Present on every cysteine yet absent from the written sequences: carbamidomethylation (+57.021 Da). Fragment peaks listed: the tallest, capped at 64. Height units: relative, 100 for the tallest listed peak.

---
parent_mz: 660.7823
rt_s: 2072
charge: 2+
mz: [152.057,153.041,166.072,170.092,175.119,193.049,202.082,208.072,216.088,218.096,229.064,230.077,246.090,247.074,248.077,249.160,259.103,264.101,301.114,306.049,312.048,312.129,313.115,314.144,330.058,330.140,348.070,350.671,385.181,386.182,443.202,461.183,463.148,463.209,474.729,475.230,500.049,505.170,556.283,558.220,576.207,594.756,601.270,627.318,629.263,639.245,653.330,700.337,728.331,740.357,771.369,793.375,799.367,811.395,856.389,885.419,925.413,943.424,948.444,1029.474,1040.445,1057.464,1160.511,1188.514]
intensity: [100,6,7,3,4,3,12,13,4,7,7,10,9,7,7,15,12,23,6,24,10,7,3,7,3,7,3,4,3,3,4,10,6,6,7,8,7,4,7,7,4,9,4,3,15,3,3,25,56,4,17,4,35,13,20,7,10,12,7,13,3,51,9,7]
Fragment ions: 246.090 = y2-H2O | 247.074 = y2-NH3 | 259.103 = a3 | 264.101 = y2 | 330.140 = int AGSN | 443.202 = b4 | 463.209 = b10-H2O²⁺ | 505.170 = y5-NH3 | 576.207 = y6-NH3 | 594.756 = b12²⁺ | 601.270 = a6 | 629.263 = b6 | 700.337 = a7 | 728.331 = b7 | 771.369 = a8 | 799.367 = b8 | 856.389 = b9 | 925.413 = b10-H2O | 943.424 = b10 | 1029.474 = a11 | 1040.445 = b11-NH3 | 1057.464 = b11 | 1160.511 = a12 | 1188.514 = b12
Top candidate: GDNRDAVAGSNMN
Estimated confidence: 0.99
Elemental formula: C49H81N19O22S; Calculated mass: 1319.5524 Da; Backbone bonds with an ion: 8 of 12; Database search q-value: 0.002; Source protein: Outer membrane porin (SPO3430, Q5LMY2); Organism: Ruegeria pomeroyi; Specificity: one end was not made by the enzyme; Residues the ladder does not order: G1-R4, D5-A6

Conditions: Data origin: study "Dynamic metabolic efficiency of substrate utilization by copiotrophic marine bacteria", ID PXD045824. The study covers Alteromonas macleodii and Ruegeria pomeroyi DSS-3. The sample: strain: DSS-3; material: cells; medium: glucose + acetate. The digesting enzyme was trypsin. Acquisition was done on Orbitrap Fusion.